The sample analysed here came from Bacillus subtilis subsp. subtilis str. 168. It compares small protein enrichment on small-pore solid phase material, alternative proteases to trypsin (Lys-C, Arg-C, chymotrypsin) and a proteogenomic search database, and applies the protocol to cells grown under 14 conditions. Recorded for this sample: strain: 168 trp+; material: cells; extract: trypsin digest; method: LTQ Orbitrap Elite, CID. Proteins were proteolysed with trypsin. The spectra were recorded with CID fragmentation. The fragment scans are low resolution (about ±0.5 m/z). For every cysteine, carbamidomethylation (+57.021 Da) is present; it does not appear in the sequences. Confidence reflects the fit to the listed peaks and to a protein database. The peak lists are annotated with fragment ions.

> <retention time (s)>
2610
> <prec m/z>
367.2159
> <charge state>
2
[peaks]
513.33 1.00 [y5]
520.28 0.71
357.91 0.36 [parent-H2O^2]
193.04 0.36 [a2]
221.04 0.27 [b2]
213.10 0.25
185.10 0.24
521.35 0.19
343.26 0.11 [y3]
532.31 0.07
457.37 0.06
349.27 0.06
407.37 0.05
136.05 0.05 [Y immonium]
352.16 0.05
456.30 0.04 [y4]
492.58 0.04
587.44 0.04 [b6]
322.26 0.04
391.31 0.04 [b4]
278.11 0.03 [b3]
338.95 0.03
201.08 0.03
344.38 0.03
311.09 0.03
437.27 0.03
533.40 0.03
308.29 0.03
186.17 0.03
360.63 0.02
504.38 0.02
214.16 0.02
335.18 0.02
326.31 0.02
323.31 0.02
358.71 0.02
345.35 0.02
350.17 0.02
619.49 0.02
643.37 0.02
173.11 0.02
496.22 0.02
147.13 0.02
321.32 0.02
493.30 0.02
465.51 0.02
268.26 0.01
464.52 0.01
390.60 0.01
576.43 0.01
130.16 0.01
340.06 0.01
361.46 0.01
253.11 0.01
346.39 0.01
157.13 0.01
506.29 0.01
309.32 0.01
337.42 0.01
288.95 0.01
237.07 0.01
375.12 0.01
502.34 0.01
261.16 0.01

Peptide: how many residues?
A total of 7 residues.

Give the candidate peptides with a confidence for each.
1. GYGLPVK, 95%

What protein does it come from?
Putative ring-cleaving dioxygenase MhqA (mhqA, O34689), residues 136 to 142.

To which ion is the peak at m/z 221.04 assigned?
Ion: b2. m/z: 221.04. Corresponds to the first 2 residues (GY), charge 1+.

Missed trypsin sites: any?
None present.